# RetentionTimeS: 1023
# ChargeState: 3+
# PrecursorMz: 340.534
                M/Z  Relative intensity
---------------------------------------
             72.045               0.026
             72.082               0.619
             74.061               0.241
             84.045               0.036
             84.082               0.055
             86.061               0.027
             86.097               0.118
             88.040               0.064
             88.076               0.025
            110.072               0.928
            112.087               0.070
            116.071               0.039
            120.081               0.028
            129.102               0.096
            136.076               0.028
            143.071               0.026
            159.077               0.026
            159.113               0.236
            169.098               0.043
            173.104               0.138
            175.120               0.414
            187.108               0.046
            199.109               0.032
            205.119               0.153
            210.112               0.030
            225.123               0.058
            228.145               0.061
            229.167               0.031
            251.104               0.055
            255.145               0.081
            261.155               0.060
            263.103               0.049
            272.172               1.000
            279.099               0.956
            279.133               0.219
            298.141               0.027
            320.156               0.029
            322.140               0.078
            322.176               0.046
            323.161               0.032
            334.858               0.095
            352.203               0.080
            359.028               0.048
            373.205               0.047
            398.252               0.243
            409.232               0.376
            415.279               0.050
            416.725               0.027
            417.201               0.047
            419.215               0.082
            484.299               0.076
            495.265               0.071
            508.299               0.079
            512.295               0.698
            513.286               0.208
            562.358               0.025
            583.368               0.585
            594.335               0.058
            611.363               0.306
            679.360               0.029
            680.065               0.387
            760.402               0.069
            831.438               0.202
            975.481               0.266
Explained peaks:
y1 +R	175.120
y2 +P	272.172
y3 +H	409.232
y3^2	205.119
y4 +V	508.299
y6 +GN	679.360
b2 +RA	228.145
b4 +IG	398.252
b5 +N	512.295
b6 +V	611.363
y2-NH3	255.145
b5-NH3	495.265
b6-NH3	594.335
a5	484.299
a6	583.368
p-NH3^3	334.858
immonium V	72.082
immonium L/I	86.097
immonium H	110.072
immonium R-NH3	112.087
Rank 1: RAIGNVHPR
How sure: confident, 99%
Formula: C43H74N18O11
Monoisotopic mass: 1018.5784 Da
Bonds covered: 7 of 8
Protein: SHC-transforming protein 4 (SHC4, Q6S5L8)
Position in protein: 432-440
Measured neutral mass: 1018.580 Da
Order taken from the database: R1-A2

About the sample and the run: The sample comes from Homo sapiens. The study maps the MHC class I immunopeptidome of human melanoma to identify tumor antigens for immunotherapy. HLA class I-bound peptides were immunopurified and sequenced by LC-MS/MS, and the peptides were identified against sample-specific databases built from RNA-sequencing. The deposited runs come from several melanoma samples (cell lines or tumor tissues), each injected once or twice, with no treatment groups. Keep in mind that nobody digested this sample with a protease before measuring it. Mass spectrometer used: orbitrap.